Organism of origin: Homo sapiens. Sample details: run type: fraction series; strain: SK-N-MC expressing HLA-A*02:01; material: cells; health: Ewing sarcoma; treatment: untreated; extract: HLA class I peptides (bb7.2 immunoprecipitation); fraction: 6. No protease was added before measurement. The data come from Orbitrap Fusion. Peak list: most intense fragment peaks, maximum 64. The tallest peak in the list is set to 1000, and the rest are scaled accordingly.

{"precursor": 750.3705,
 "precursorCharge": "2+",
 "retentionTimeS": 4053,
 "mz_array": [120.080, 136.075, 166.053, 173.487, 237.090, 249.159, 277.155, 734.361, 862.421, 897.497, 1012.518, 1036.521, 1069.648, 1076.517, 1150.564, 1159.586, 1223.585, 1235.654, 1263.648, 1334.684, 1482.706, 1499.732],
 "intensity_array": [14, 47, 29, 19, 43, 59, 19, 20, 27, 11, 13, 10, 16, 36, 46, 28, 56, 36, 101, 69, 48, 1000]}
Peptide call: YLFDVQRNNIAM[+15.9949] (confidence 0.99)
PTMs: oxidation on M12 | Formula: C66H102N18O20S | Monoisotopic mass: 1498.7238 Da | Error: +1.7 ppm | Explained intensity: 95%
Assigned peaks: 120.080 -> immonium F; 136.075 -> immonium Y; 166.053 -> y(1); 237.090 -> y(2); 249.159 -> a(2); 277.155 -> b(2); 734.361 -> y(6); 862.421 -> y(7); 1012.518 -> y(9)-CH4SO; 1036.521 -> b(8); 1076.517 -> y(9); 1150.564 -> b(9); 1159.586 -> y(10)-CH4SO; 1223.585 -> y(10); 1235.654 -> a(10); 1263.648 -> b(10); 1334.684 -> b(11); 1499.732 -> prec